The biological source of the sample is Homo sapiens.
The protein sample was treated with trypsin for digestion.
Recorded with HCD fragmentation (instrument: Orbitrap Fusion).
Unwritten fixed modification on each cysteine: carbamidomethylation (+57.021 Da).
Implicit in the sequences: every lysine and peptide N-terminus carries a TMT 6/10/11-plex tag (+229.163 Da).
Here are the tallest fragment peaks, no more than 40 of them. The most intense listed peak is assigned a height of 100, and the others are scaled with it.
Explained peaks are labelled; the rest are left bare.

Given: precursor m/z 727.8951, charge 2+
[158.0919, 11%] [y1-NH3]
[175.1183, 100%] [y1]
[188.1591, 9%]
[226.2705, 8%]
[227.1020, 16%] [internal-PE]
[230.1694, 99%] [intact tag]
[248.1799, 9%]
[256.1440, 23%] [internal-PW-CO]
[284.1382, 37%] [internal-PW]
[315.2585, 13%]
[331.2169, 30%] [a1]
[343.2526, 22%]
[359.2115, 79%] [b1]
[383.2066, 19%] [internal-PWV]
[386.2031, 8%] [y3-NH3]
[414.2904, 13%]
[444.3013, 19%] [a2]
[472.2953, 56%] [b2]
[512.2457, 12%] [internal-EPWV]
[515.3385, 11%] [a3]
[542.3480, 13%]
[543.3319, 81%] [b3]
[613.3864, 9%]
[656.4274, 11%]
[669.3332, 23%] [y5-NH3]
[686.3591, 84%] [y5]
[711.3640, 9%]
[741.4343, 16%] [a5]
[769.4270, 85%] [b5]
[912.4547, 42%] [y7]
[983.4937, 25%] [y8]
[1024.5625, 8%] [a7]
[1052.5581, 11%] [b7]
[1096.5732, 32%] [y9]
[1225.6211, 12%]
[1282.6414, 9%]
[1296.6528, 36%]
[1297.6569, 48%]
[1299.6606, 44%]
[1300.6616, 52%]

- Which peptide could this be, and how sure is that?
  ELAPEPWVER
Estimated confidence: 99%
Other candidates: none found

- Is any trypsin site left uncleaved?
  None were missed.

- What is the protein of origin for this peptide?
  Protein HGH1 homolog (HGH1, Q9BTY7), residues 377 to 386.